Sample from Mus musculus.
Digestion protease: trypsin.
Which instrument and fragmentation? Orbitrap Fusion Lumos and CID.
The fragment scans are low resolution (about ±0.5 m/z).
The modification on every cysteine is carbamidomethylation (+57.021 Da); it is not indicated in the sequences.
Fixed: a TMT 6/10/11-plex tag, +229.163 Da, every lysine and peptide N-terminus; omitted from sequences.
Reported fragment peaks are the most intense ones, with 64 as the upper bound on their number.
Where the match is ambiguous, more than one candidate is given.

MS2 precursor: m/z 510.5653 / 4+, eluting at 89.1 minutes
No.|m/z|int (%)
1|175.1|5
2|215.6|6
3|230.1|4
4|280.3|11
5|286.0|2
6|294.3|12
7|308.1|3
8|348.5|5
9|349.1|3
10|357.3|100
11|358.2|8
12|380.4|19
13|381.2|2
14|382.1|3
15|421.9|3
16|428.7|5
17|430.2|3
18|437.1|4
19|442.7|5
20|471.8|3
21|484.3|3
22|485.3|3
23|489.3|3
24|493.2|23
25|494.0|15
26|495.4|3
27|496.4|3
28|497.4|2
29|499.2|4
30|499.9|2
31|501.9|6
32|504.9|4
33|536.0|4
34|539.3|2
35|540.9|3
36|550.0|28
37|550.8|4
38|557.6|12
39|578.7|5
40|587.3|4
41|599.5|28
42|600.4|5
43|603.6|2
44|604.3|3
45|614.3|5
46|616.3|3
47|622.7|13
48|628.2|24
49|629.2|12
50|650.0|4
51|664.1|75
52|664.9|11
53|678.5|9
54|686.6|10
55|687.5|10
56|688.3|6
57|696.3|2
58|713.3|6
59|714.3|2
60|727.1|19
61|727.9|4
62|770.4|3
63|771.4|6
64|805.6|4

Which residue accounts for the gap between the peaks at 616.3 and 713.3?
The gap is 97.0, which matches proline (P), residue mass 97.1.

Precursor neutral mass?
From (m/z − 1.00728) × 4 we get 2038.232 Da.

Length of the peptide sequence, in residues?
The peptide is 14 residues long.

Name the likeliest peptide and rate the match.
KPTVTIVEPGEVRR (0.99)

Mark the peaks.
357.3 [y6++], 664.1 [b8++], 550.0 [b6++], 599.5 [b7++], 628.2 [y11++], 493.2 [b5++], 727.1 [y13++], 622.7 [b13+++], 294.3 [b1++], 280.3 [y4++], 678.5 [y12++], 713.3 [y6], 175.1 [y1], 587.3 [b1], 430.2 [y3], 616.3 [y5], 714.3 [y6 isotope]

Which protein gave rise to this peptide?
Tripartite motif-containing protein 29 (Trim29, Q8R2Q0), residues 137 to 150.

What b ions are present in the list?
b1, b5, b6, b7, b8 and b13.